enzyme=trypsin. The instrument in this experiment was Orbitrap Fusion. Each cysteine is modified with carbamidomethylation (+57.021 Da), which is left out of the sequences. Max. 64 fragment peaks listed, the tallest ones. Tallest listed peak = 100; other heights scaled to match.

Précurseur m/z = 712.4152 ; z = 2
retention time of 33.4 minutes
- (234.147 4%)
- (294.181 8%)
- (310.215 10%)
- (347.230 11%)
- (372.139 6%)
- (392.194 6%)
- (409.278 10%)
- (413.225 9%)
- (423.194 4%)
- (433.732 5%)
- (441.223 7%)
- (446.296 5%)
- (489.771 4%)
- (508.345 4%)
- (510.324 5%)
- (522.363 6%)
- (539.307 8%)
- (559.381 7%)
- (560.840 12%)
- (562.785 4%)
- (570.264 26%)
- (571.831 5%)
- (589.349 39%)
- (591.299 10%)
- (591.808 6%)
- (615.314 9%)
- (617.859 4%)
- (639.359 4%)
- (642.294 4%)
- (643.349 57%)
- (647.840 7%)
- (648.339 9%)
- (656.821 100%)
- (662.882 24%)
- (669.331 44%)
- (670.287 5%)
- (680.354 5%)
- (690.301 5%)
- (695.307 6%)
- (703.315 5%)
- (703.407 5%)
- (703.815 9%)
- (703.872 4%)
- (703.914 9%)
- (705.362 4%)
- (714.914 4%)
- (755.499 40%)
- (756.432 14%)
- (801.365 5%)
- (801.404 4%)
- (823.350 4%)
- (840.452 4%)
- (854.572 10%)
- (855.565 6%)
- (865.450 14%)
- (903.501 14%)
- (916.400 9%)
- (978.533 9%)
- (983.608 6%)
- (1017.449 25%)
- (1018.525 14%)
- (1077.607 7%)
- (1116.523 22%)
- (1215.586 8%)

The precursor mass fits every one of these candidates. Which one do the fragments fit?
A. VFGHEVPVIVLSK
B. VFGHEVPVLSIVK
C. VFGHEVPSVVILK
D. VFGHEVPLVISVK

VFGHEVPVIVLSK (A).

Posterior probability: 0.99
Assignments: [(234.147, "y2"), (347.230, "y3"), (446.296, "y4"), (559.381, "y5"), (755.499, "y7"), (854.572, "y8"), (983.608, "y9"), (560.840, "y10++"), (589.349, "y11++"), (662.882, "y12++"), (441.223, "b4"), (570.264, "b5"), (669.331, "b6"), (865.450, "b8"), (978.533, "b9"), (489.771, "b9++"), (1077.607, "b10"), (539.307, "b10++"), (639.359, "b12++"), (413.225, "a4"), (703.407, "p-H2O++"), (703.914, "p-NH3++"), (423.194, "internal GHEV"), (522.363, "internal PVIVL")]
Another precursor seems to contribute: IPVVTDADYSAFK, charge 2, m/z 713.36; its peaks: y2 294.181, b4 409.278, b5 510.324, y5 615.314, y8 916.400, y9 1017.449, y10 1116.523, y11 1215.586